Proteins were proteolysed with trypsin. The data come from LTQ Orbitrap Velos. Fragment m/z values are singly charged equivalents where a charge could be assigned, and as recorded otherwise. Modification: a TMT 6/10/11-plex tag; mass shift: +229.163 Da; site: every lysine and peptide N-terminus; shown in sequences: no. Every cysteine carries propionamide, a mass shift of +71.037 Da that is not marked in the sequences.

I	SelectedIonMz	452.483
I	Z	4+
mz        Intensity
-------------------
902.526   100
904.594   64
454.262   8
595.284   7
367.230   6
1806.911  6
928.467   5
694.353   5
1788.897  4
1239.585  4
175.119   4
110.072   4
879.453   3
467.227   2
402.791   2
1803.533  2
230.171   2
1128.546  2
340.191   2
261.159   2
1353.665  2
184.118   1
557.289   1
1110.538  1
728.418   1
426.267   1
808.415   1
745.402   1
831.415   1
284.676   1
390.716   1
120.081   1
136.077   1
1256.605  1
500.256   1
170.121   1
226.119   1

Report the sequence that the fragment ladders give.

For the precursor at m/z 452.483 in charge state 4+, the neutral mass is 1805.903 Da.

y ions, from the C-terminus, starting at water plus a proton (19.018):
y1 175.119: +156.101 = R
y3 467.227: +292.108 = a gap, perhaps E + Y
y4 595.284: +128.057 = Q
y5 694.353: +99.069 = V
y6 831.415: +137.062 = H
y7 928.467: +97.052 = P
y9 1128.546: +200.079 = a gap, perhaps A + E
y10 1256.605: +128.059 = Q
y11 1353.665: +97.060 = P
The last y ion falls 453.25 short of MH+, which corresponds to a gap, perhaps H + S, after taking off the terminal +229.16

b ions: N-terminus first, starting mass one proton (1.007):
b1 367.230: +366.223 = H with the terminal +229.16
b2 454.262: +87.032 = S
b? 808.415: +354.153 = a gap, not read here
b? 879.453: +71.038 = A

Given the precursor mass, the b ion at 808.415 and the y ion at 1128.546 break bonds that are 129.04 apart: E

Together the steps give HSPQEAPHVQ[292.108 Da]R, with each open stretch written as its mass.

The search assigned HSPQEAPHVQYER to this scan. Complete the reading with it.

YE accounts for the 292.108 gap (calc. 292.106).
Total: 1805.901 Da calculated, 1805.903 Da from the precursor.

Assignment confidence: 99%
Annotation: 454.262: b2 | 595.284: y4 | 367.230: b1 | 1806.911: prec | 928.467: y7 | 694.353: y5 | 1239.585: y10-NH3 | 175.119: y1 | 110.072: immonium H | 879.453: b6 | 467.227: y3 | 230.171: intact tag | 1128.546: y9 | 340.191: b4²⁺ | 1353.665: y11 | 184.118: b1²⁺ | 557.289: b8²⁺ | 1110.538: y9-H2O | 426.267: a2 | 808.415: b5 | 831.415: y6 | 136.077: immonium Y | 1256.605: y10 | 500.256: y8²⁺